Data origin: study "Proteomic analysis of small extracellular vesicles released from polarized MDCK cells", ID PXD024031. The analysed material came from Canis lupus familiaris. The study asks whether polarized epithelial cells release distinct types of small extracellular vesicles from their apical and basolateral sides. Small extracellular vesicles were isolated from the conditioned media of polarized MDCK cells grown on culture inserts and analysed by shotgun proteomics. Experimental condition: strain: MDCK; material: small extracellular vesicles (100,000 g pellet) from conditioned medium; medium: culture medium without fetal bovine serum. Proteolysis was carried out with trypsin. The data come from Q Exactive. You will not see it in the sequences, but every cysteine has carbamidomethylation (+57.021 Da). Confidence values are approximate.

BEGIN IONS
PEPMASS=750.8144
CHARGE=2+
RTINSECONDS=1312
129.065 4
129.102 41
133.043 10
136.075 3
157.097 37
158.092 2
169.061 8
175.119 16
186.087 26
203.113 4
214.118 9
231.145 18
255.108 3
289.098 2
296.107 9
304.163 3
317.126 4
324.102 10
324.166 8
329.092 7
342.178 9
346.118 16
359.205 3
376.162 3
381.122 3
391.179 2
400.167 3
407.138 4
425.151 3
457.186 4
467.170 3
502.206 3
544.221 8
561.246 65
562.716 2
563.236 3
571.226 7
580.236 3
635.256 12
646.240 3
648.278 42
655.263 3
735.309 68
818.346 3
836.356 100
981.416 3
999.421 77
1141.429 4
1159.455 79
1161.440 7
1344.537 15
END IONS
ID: GVGQCYTSSPCER (0.99)
Elemental formula: C59H93N19O23S2 | Calculated monoisotopic mass: 1499.6133 Da | Explained intensity: 89% | Cleavages seen: 10 of 12 | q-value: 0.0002 | Precursor neutral mass: 1499.614 Da
Assigned peaks:
129.102  a2
133.043  immonium C(cam)
136.075  immonium Y
157.097  b2
158.092  y1-NH3
175.119  y1
186.087  int(GQ)
214.118  b3
289.098  int(QC)
296.107  int(CY-CO)
304.163  y2
324.102  int(CY)
324.166  b4-H2O
342.178  b4
346.118  int(GQC)
407.138  int(CYT-H2O)
425.151  int(CYT)
502.206  b5
544.221  y4-NH3
561.246  y4
571.226  y9-H2O(2+)
580.236  y9(2+)
635.256  y10-H2O(2+)
648.278  y5
735.309  y6
818.346  y7-H2O
836.356  y7
981.416  y8-H2O
999.421  y8
1141.429  y9-H2O
1159.455  y9
1344.537  y11